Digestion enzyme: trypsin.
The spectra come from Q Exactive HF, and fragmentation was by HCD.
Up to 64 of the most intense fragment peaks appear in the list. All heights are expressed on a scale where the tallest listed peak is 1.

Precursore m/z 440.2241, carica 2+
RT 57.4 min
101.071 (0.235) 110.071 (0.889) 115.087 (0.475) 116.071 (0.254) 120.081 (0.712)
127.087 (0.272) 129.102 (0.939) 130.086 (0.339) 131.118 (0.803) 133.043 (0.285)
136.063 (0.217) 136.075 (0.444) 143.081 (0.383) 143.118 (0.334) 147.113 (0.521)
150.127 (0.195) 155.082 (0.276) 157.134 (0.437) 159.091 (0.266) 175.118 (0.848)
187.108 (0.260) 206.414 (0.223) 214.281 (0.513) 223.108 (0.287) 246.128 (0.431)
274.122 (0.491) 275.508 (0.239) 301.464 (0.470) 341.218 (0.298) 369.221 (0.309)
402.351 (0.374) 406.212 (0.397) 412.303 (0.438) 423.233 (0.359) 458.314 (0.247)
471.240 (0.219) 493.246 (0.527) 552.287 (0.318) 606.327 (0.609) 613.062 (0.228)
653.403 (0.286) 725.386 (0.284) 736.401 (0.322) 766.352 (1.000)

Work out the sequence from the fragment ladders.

The neutral mass calculated from the precursor m/z 440.2241 and charge 2+ is 878.434 Da.

y series read C-terminus first; origin at water plus a proton (19.018):
y1 147.113: +128.095 = K
y3 406.212: +259.099 = a gap that may be C(+57.02) + V, or M + Q (this step gives no order)
y4 493.246: +87.034 = S
y5 606.327: +113.081 = L/I
y6 766.352: +160.025 = C(+57.02)
Gap between the last y ion and the whole peptide (MH+): 113.09 = L/I

Putting the steps together: LC(cam)LS[259.099 Da]K. This is not a full sequence. Leu and Ile weigh the same, so both are written L.

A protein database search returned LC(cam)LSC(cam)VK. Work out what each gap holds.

C(cam)V accounts for the 259.099 gap (calc. 259.099).
Peptide mass: 878.435 Da (calculated).

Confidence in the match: confident
Peak identities:
mz,ion
129.102,y1-H2O
130.086,y1-NH3
133.043,imm. C(cam)
147.113,y1
246.128,a2
274.122,b2
406.212,y3
493.246,y4
606.327,y5
766.352,y6